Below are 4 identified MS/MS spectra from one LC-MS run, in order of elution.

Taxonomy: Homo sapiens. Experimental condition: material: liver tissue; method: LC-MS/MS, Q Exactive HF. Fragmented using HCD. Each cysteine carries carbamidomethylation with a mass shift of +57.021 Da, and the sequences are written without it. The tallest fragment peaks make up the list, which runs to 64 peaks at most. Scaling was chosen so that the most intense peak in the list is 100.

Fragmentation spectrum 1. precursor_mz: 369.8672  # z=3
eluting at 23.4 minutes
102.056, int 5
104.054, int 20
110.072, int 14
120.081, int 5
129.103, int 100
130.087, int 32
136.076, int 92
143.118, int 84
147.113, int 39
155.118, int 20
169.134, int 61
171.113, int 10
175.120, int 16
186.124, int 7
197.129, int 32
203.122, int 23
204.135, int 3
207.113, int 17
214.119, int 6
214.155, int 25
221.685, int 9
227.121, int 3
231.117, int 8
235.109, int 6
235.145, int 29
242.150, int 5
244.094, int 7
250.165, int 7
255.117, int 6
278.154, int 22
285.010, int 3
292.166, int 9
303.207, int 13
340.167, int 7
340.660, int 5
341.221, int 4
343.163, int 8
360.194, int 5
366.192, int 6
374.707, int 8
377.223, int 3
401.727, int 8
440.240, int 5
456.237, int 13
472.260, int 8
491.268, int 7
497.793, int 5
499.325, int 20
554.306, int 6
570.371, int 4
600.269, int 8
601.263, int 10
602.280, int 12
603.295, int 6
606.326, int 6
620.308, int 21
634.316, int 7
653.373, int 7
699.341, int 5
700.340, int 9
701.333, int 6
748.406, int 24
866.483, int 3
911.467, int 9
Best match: PVYKENVMK
P(correct): 99%
Could also be: -
Bonds covered: 7 of 8
Assigned peaks:
102.056	imm(E)
104.054	imm(M)
129.103	y1-H2O
130.087	y1-NH3
136.076	imm(Y)
147.113	y1
169.134	a2
197.129	b2
278.154	y2
343.163	internal ENV
360.194	b3
366.192	b6 2+
374.707	y6 2+
377.223	y3
456.237	y7 2+
491.268	y4
620.308	y5
748.406	y6
911.467	y7

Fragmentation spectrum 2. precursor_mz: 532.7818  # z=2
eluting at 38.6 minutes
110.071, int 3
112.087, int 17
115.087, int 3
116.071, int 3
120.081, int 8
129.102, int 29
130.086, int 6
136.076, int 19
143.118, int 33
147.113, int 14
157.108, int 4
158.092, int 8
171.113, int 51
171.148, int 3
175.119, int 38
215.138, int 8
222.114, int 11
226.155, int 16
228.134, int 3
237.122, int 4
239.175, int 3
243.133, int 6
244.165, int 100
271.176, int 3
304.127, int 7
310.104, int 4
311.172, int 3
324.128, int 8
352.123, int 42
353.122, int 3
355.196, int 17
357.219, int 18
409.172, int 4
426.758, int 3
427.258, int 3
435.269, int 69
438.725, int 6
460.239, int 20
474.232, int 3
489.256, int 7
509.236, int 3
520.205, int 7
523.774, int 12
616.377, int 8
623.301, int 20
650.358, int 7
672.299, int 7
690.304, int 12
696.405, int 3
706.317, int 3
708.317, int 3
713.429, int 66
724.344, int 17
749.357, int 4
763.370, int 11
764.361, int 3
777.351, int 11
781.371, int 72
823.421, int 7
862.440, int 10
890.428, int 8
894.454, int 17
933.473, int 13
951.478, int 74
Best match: IGLGTYSEPK
P(correct): 90%
Could also be: -
Bonds covered: 8 of 9
Assigned peaks:
129.102	y1-H2O
130.086	y1-NH3
136.076	imm(Y)
143.118	a2
147.113	y1
171.113	b2
226.155	y2-H2O
228.134	internal GLG
244.165	y2
355.196	y3-H2O
409.172	internal GTYS
438.725	y8-H2O 2+
460.239	y4
523.774	precursor-H2O 2+
623.301	y5
724.344	y6
781.371	y7
894.454	y8
933.473	y9-H2O
951.478	y9

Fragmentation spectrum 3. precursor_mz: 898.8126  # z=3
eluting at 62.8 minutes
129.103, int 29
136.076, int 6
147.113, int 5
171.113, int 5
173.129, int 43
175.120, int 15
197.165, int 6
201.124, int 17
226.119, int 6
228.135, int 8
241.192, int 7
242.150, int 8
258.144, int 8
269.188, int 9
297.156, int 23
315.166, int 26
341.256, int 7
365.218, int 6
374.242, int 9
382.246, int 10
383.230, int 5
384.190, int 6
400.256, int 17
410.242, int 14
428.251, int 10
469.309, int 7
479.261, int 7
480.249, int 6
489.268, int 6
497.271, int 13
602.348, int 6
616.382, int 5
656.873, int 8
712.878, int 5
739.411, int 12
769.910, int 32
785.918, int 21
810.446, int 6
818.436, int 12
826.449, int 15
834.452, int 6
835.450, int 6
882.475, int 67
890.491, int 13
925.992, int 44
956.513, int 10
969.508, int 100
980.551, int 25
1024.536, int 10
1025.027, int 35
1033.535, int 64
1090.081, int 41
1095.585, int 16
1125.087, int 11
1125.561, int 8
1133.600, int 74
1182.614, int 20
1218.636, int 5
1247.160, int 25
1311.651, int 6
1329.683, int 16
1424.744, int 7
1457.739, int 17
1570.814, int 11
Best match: SIGGLSLQSSPQPESLRPVNLTQER isolated at M+1
P(correct): 90%
Could also be: -
Bonds covered: 14 of 24
Assigned peaks:
171.113	internal IG
173.129	a2
175.120	y1
201.124	b2
226.119	internal PQ
228.135	internal NL
242.150	internal LQ
258.144	b3
297.156	b4-H2O
315.166	b4
400.256	a5
410.242	b5-H2O
428.251	b5
497.271	b6-H2O
656.873	y11 2+
712.878	y12-NH3 2+
769.910	y13 2+
882.475	y15 2+
925.992	y16 2+
956.513	y8
969.508	y17 2+
1024.536	b20 2+
1025.027	y18-NH3 2+
1033.535	y18 2+
1090.081	y19 2+
1095.585	y9-NH3
1125.087	y20-NH3 2+
1133.600	y20 2+
1218.636	y22 2+
1247.160	y23 2+
1424.744	y12-NH3

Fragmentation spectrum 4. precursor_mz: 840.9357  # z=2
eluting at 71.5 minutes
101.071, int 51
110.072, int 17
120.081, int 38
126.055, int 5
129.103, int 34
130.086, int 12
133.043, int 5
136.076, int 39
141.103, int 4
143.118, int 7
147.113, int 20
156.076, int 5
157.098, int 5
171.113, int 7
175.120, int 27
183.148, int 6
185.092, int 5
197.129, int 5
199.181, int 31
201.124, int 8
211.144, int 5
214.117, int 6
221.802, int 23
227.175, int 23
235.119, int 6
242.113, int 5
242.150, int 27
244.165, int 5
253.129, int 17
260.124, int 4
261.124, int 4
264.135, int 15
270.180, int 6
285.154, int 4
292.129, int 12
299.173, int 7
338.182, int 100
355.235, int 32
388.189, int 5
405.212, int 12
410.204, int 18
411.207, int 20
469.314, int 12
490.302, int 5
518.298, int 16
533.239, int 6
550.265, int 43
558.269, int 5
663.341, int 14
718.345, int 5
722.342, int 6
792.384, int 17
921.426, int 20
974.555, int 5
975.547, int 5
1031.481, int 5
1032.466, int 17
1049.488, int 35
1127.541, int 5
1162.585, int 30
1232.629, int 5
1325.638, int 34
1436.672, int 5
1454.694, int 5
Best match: LLQYIQEEIPDYR isolated at M+1
P(correct): 90%
Could also be: -
Bonds covered: 10 of 12
Assigned peaks:
101.071	imm(Q)
136.076	imm(Y)
175.120	y1
183.148	internal IP-CO
199.181	a2
211.144	internal IP
227.175	b2
242.150	internal LQ
264.135	internal QY-CO
292.129	internal QY
338.182	y2
355.235	b3
388.189	y6-NH3 2+
405.212	internal LQY
490.302	a4
518.298	b4
533.239	y4-NH3
550.265	y4
663.341	y5
718.345	y11-H2O 2+
792.384	y6
921.426	y7
1031.481	y8-H2O
1032.466	y8-NH3
1049.488	y8
1162.585	y9
1325.638	y10
1436.672	y11-NH3